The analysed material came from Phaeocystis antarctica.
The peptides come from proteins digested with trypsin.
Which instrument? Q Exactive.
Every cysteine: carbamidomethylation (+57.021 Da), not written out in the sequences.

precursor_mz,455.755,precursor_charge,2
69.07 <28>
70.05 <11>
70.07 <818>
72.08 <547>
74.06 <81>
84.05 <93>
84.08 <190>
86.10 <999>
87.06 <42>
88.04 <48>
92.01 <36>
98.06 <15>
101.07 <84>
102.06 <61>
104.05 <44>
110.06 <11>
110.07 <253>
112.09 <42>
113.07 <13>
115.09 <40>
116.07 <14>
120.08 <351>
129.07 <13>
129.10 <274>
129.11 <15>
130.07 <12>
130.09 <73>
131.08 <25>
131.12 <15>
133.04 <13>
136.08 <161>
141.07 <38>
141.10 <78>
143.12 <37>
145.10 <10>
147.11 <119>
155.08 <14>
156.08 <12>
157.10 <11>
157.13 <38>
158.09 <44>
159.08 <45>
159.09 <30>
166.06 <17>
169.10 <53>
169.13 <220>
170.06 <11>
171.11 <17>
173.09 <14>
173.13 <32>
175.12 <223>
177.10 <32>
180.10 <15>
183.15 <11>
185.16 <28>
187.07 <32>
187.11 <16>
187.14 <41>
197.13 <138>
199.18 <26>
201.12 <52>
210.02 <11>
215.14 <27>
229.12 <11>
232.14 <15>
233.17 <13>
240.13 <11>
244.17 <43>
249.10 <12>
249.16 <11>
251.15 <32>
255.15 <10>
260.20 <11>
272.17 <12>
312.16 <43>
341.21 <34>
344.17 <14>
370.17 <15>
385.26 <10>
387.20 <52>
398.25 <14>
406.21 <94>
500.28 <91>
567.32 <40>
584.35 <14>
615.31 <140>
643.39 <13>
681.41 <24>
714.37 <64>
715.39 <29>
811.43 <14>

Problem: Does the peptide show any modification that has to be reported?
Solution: No reportable modification.

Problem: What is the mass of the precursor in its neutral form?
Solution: From (m/z − 1.00728) × 2 we get 909.495 Da.

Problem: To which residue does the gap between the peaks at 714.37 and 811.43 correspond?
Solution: The match is proline (P): gap 97.06, residue mass 97.05.

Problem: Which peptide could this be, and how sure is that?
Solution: VPVDLPDR (99%)

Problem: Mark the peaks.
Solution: imm. L/I 86.10, imm. P 70.07, imm. V 72.08, y1 175.12, a2 169.13, y5 615.31, b2 197.13, y7 2+ 406.21, y4 500.28, y6 714.37, int(DL-CO) 201.12, y3 387.20, imm. D 88.04, y1-NH3 158.09, int(PVD) 312.16, imm. R-NH3 112.09, y3-NH3 370.17, imm. R 129.11, y7 811.43, int(DL) 229.12